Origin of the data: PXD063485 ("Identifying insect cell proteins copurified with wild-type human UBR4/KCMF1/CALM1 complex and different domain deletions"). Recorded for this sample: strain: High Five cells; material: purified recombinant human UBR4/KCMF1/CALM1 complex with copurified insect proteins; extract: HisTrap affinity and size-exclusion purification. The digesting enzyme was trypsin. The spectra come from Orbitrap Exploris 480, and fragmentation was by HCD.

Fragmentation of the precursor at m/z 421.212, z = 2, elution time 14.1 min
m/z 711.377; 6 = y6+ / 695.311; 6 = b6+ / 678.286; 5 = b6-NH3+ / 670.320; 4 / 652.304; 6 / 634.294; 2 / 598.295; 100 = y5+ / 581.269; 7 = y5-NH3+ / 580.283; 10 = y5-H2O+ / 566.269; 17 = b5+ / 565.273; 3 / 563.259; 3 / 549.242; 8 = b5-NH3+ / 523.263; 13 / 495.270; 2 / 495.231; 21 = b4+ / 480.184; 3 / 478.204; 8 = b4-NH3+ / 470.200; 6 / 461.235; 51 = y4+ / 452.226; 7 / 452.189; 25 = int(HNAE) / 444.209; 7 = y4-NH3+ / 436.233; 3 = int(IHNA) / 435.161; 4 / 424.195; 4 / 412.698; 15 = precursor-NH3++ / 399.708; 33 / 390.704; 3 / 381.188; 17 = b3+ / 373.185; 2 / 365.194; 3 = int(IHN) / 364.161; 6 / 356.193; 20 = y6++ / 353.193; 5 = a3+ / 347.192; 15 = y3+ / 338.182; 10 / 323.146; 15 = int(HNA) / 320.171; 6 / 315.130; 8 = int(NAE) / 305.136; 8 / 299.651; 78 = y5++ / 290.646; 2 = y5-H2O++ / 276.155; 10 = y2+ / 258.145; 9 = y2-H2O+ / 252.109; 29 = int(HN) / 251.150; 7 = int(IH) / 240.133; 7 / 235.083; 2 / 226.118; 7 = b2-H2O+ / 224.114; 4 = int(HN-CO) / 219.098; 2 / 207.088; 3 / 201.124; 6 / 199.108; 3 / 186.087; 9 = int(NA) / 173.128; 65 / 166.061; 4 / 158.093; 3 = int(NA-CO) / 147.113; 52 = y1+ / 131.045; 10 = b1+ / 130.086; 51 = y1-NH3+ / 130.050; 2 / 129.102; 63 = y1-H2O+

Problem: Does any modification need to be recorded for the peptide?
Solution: Yep: carbamylation on the N-terminus.

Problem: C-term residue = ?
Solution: Lysine (K)

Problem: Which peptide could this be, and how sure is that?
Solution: [+43.0058]-SIHNAEK [fairly high]